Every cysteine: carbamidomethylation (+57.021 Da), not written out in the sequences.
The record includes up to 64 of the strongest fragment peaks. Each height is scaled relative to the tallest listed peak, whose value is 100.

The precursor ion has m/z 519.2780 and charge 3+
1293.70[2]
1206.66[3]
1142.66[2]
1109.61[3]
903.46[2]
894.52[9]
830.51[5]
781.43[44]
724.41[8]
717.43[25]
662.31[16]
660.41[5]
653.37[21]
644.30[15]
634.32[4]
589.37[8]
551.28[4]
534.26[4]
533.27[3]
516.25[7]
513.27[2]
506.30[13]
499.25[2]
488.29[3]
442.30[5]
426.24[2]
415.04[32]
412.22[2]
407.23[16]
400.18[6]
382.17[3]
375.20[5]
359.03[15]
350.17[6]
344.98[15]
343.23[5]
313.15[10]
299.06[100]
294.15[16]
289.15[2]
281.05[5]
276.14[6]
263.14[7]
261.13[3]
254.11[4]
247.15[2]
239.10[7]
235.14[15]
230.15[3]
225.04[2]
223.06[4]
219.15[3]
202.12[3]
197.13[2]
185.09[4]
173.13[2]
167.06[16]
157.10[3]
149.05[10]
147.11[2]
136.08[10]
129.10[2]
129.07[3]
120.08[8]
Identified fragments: 147.11 -> y1 +K, 294.15 -> y2 +M[Oxidation], 407.23 -> y3 +L, 506.30 -> y4 +V, 653.37 -> y5 +F, 724.41 -> y6 +A, 781.43 -> y7 +G, 894.52 -> y8 +I, 1109.61 -> y10 +SQ, 1206.66 -> y11 +P, 1293.70 -> y12 +S, 263.14 -> b2 +VY, 350.17 -> b3 +S, 534.26 -> b5 +PS, 662.31 -> b6 +Q, 903.46 -> b9 +IGA, 129.10 -> y1-H2O, 230.15 -> y2-CH4SO, 343.23 -> y3-CH4SO, 442.30 -> y4-CH4SO, 488.29 -> y4-H2O, 589.37 -> y5-CH4SO, 660.41 -> y6-CH4SO, 717.43 -> y7-CH4SO, 830.51 -> y8-CH4SO, 1142.66 -> y11-CH4SO, 516.25 -> b5-H2O, 644.30 -> b6-H2O, 235.14 -> a2, 634.32 -> a6, 276.14 -> int GAF, 313.15 -> int PSQ, 375.20 -> int GAFV, 400.18 -> int SPSQ, 426.24 -> int PSQI, 120.08 -> imm(F), 136.08 -> imm(Y)
Matches:
1. VYSPSQIGAFVLM[Oxidation]K (very strong, 99%)
Chemical formula: C72H114N16O20S
Theoretical neutral mass: 1554.8116 Da
Explained intensity: 56%
Bond coverage: 12 of 13
Stretches of unproven order: V1-Y2

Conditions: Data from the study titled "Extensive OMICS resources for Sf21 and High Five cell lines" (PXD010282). Species listed for the study: Spodoptera frugiperda and Trichoplusia ni. Recorded for this sample: strain: High Five; material: cells; extract: tryptic peptides, high pH reversed-phase prefractionated; method: MaxQuant Andromeda peak list, HCD FTMS. The protease used was trypsin. These are deconvoluted peaks, so an ion of higher charge, the precursor included, can appear at its 1+ m/z.